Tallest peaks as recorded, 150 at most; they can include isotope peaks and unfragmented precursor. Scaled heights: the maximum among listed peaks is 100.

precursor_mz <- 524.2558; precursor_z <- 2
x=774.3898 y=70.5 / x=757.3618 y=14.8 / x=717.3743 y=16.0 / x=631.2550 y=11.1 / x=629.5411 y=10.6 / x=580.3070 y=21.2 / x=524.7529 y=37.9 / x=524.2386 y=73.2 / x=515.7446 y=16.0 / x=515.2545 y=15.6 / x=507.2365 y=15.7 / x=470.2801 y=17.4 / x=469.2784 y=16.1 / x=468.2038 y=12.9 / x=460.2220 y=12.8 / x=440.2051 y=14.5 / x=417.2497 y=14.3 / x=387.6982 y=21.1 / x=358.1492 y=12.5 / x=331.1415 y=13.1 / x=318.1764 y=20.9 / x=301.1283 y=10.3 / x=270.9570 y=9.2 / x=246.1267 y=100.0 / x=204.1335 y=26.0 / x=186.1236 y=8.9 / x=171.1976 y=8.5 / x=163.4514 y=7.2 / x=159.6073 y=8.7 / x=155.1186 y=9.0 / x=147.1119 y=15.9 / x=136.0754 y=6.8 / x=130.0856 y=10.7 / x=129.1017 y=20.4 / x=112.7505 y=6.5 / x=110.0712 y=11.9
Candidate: C(+57.02)LGHYVNGK, probability 99%
Mods: carbamidomethylation on C1
Theoretical neutral mass: 1046.4967 Da
Mass error: +0.3 ppm
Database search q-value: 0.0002
Neutral mass: 1046.497 Da
Residues the ladder does not order: C1-L2
Matched peaks: imm H = 110.0712; y1-18 = 129.1017; y1-17 = 130.0856; imm Y = 136.0754; y1 = 147.1119; y2-18 = 186.1236; y2 = 204.1335; a2 = 246.1267; int(HY) = 301.1283; y3 = 318.1764; b3 = 331.1415; int(GHY) = 358.1492; y7^2 = 387.6982; y4 = 417.2497; a4 = 440.2051; b4 = 468.2038; precursor-18^2 = 515.2545; precursor-17^2 = 515.7446; y5 = 580.3070; b5 = 631.2550; y6 = 717.3743; y7-17 = 757.3618; y7 = 774.3898

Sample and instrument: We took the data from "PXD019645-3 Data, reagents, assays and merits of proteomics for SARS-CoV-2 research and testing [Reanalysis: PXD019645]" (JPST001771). Recorded for this sample: material: cells. Proteins were digested with trypsin. Acquired on Orbitrap Fusion Lumos.